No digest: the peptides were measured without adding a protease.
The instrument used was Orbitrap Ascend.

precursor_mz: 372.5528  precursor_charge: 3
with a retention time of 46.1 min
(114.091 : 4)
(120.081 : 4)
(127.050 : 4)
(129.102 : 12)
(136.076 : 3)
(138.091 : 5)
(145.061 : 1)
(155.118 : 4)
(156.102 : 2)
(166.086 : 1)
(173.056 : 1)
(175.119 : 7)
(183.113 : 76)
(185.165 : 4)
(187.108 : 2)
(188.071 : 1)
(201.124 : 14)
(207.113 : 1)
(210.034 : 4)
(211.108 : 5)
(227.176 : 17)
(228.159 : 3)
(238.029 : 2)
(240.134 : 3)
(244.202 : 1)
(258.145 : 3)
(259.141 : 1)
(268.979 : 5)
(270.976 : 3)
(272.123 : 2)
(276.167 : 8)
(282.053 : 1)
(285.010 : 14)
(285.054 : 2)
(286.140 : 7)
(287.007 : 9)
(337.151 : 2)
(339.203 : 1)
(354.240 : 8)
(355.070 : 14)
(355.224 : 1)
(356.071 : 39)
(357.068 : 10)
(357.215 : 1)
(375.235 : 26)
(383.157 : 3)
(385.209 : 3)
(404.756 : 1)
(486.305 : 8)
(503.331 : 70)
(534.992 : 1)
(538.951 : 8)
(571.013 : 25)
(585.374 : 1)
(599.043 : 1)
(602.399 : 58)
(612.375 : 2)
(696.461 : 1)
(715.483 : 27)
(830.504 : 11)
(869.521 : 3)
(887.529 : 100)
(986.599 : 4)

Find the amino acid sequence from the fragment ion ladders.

Precursor m/z 372.5528, charge 3+, neutral mass 1114.637 Da.

y series, read from the C-terminus, starting from water plus a proton (19.018):
y1 175.119: +156.101 = R
y2 276.167: +101.048 = T
y3 375.235: +99.068 = V
y4 503.331: +128.096 = K
y5 602.399: +99.068 = V
y6 715.483: +113.084 = L/I
y7 830.504: +115.021 = D
y8 887.529: +57.025 = G
y9 986.599: +99.070 = V
The last y ion falls 129.04 short of MH+, which corresponds to E

It matches EVGDIVKVTR, which is 1114.635 Da by calculation. The mass differences alone cannot distinguish L from I.

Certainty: very high
Labelled peaks:
int(GD-CO): 145.061
int(GD): 173.056
y1: 175.119
a2: 201.124
b2-H2O: 211.108
a3: 258.145
y2-NH3: 259.141
int(VGD): 272.123
y2: 276.167
b3: 286.140
y3: 375.235
b4-H2O: 383.157
int(VGDI): 385.209
y4-NH3: 486.305
y4: 503.331
y5-NH3: 585.374
y5: 602.399
y6: 715.483
y7: 830.504
y8-H2O: 869.521
y8: 887.529
y9: 986.599